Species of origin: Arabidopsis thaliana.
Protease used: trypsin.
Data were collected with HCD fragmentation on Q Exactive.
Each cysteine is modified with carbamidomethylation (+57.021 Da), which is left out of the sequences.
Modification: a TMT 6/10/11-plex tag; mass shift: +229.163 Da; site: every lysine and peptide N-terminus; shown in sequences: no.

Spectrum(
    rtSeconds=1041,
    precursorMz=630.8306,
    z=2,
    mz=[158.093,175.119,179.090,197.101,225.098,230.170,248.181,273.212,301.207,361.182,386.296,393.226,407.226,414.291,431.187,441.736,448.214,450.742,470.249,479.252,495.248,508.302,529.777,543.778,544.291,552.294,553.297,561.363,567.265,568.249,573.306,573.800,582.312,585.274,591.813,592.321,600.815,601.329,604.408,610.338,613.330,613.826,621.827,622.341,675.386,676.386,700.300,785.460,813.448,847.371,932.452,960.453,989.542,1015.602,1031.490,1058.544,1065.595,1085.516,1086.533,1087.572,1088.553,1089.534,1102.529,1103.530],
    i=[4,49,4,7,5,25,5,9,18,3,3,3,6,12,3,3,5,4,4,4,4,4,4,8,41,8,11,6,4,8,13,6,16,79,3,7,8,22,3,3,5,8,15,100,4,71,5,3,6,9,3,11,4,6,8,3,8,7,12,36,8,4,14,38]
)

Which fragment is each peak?
y(1) +R (175.12), y(3) +GE (361.18), y(4) +S (448.21), y(5) +H (585.27), y(6) +D (700.30), y(7) +F (847.37), y(8) +L (960.45), b(1) +A (301.21), b(2) +L (414.29), b(3) +F (561.36), b(4) +D (676.39), b(5) +H (813.45), b(5)(2+) (407.23), b(6)(2+) +S (450.74), b(7)(2+) +G (479.25), b(8) +E (1086.53), b(8)(2+) (543.78), y(1)-NH3 (158.09), y(4)-NH3 (431.19), y(5)-H2O (567.27), y(5)-NH3 (568.25), b(6)-H2O(2+) (441.74), b(7)-H2O(2+) (470.25), a(1) (273.21), a(2) (386.30), a(8) (1058.54), parent-H2O(2+) (621.83), internal-HS-CO (197.10), internal-HS (225.10), whole tag (230.17)

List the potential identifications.
ALFDHSGER (confidence 0.99)

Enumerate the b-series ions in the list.
b1, b2, b3, b4, b5, b6, b7 and b8.

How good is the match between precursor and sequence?
Expected m/z 630.8303; deviation +0.4 ppm.

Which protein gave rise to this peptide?
Translation initiation factor IF-2, chloroplastic (At1g17220, Q9SHI1), residues 722 to 730; number of other genes with the same peptide: 1.